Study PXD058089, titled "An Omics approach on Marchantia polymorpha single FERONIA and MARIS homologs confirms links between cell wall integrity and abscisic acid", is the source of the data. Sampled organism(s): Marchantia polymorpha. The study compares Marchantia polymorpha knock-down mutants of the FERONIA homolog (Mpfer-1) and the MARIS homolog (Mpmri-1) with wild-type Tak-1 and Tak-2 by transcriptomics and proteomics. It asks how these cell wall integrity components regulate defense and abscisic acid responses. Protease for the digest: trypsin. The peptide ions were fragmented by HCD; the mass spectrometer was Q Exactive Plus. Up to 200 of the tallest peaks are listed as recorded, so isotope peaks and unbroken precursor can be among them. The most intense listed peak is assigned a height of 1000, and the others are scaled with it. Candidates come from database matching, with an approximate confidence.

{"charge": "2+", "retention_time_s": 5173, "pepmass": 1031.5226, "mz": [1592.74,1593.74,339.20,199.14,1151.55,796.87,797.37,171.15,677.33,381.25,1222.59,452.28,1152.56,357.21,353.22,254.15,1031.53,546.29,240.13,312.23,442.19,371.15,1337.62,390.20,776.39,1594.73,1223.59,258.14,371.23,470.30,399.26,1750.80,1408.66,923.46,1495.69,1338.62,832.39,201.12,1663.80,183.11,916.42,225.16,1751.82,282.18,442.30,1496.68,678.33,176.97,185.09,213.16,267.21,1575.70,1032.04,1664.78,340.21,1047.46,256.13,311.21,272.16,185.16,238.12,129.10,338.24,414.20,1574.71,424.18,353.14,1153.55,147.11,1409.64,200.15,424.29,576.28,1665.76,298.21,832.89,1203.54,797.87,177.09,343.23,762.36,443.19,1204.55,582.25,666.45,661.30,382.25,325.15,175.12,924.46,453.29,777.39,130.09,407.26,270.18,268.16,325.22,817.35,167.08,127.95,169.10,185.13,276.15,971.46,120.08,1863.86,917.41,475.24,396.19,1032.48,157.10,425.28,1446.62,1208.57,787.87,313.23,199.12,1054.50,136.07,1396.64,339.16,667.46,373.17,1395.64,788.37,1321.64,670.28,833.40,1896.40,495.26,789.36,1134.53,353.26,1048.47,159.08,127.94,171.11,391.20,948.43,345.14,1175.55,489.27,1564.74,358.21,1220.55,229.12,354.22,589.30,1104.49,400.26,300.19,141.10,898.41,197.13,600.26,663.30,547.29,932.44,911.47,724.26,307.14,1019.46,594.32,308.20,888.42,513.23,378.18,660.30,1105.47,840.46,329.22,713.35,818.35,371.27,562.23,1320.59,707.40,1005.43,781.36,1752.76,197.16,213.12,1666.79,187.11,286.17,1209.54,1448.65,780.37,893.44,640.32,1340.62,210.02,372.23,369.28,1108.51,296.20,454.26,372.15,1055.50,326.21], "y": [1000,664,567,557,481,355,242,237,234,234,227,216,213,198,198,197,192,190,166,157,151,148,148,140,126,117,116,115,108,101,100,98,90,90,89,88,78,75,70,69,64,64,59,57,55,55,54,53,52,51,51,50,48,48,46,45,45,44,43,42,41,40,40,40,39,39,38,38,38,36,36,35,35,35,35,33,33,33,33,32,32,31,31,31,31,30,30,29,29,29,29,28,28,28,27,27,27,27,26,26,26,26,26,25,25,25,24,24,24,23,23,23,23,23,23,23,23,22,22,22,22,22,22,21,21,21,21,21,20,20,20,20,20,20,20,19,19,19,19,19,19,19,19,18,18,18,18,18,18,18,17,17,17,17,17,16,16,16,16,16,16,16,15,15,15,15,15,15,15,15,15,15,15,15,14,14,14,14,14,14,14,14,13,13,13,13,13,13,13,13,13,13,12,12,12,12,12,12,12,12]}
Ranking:
* VVISAPSADAPMFVMGVNEK (prob. 99%)
Chemical formula: C91H148N22O28S2
Precursor error: +1.5 ppm
Intensity explained: 67%
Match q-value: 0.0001
Source protein: Glyceraldehyde-3-phosphate dehydrogenase (AXG93_2557s1040, A0A176WTL8)
Fragment matches: 120.08 is imm F | 129.10 is y1-H2O | 130.09 is y1-NH3 | 141.10 is int. AP-CO | 147.11 is y1 | 157.10 is int. GV | 159.08 is int. SA | 167.08 is int. PS-H2O | 169.10 is int. AP | 171.15 is a2 | 183.11 is int. IS-H2O | 185.09 is int. PS | 185.16 is int. VI-CO | 199.14 is b2 | 200.15 is b2 isotope | 201.12 is int. IS | 213.16 is int. VI | 238.12 is int. SAP-H2O | 254.15 is int. ISA-H2O | 256.13 is int. SAP | 258.14 is y2-H2O | 272.16 is int. ISA | 276.15 is y2 | 282.18 is int. VIS-H2O | 300.19 is int. VIS | 312.23 is b3 | 313.23 is b3 isotope | 345.14 is int. SADA | 371.15 is int. PSAD | 371.23 is int. VISA | 372.23 is int. VISA isotope | 373.17 is y3-NH3 | 381.25 is b4-H2O | 382.25 is b4-H2O isotope | 390.20 is y3 | 391.20 is y3 isotope | 399.26 is b4 | 400.26 is b4 isotope | 442.19 is int. PSADA | 442.30 is a5 | 443.19 is int. PSADA isotope | 452.28 is b5-H2O | 453.29 is b5-H2O isotope | 470.30 is b5 | 475.24 is int. PMFV | 489.27 is y4 | 546.29 is y5 | 547.29 is y5 isotope | 576.28 is y10++ | 660.30 is y6-NH3 | 663.30 is int. PMFVMG | 677.33 is y6 | 678.33 is y6 isotope | 707.40 is b8-H2O | 776.39 is y7 | 787.87 is y15-H2O++ | 788.37 is y15-H2O++ isotope | 796.87 is y15++ | 797.37 is y15++ isotope | 832.39 is y16++ | 832.89 is y16++ isotope | 833.40 is y16++ 2nd isotope | 923.46 is y8 | 924.46 is y8 isotope | 1054.50 is y9 | 1055.50 is y9 isotope | 1134.53 is y10-NH3 | 1151.55 is y10 | 1152.56 is y10 isotope | 1153.55 is y10 2nd isotope | 1222.59 is y11 | 1223.59 is y11 isotope | 1320.59 is y12-NH3 | 1337.62 is y12 | 1338.62 is y12 isotope | 1408.66 is y13 | 1495.69 is y14 | 1496.68 is y14 isotope | 1575.70 is y15-NH3 | 1592.74 is y15 | 1593.74 is y15 isotope | 1750.80 is y17